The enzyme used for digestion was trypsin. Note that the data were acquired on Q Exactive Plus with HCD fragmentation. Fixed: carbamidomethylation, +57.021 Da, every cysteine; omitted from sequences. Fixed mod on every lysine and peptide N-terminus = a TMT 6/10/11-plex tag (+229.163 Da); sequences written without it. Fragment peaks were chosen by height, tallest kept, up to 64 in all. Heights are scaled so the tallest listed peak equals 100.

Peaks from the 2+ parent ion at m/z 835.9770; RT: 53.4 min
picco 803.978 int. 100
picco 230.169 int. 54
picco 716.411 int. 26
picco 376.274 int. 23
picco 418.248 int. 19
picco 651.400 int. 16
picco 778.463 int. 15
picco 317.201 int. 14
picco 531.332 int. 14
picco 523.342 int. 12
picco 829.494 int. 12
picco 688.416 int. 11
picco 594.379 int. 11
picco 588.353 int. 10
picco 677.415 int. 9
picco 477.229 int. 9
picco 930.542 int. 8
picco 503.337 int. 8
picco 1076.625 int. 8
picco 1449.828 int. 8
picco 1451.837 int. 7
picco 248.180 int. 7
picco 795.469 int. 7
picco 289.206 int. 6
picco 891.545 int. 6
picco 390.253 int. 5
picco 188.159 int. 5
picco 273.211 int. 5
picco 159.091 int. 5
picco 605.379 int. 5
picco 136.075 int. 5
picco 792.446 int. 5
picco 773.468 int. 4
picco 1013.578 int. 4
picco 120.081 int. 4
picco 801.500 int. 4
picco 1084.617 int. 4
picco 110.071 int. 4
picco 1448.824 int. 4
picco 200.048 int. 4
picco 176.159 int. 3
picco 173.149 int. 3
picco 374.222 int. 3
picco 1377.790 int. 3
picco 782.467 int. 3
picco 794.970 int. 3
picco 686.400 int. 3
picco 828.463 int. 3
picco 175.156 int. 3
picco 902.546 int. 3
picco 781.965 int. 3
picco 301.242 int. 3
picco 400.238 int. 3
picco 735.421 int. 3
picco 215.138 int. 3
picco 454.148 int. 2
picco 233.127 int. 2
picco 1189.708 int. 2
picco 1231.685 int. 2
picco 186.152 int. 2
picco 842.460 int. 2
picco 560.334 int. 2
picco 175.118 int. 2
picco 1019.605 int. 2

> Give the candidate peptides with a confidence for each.
STLGQITM[Oxidation]AFK - confident, 99%

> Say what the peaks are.
376.274	y1+
523.342	y2+
594.379	y3+
842.460	y5+
317.201	b1+
418.248	b2+
531.332	b3+
588.353	b4+
716.411	b5+
829.494	b6+
930.542	b7+
677.415	y4-CH4SO+
778.463	y5-CH4SO+
891.545	y6-CH4SO+
1019.605	y7-CH4SO+
1076.625	y8-CH4SO+
1189.708	y9-CH4SO+
400.238	b2-H2O+
1013.578	b8-CH4SO+
1084.617	b9-CH4SO+
1231.685	b10-CH4SO+
289.206	a1+
390.253	a2+
503.337	a3+
688.416	a5+
801.500	a6+
902.546	a7+
803.978	precursor-CH4SO++
120.081	imm. F
230.169	cleaved tag

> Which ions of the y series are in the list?
y1, y2, y3 and y5.

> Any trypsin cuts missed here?
None.

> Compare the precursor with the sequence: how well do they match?
The deviation from the calculated m/z of 835.9812 is -5.0 ppm.

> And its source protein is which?
GTPase IMAP family member 8 (Gimap8, Q75N62), residues 678 to 688.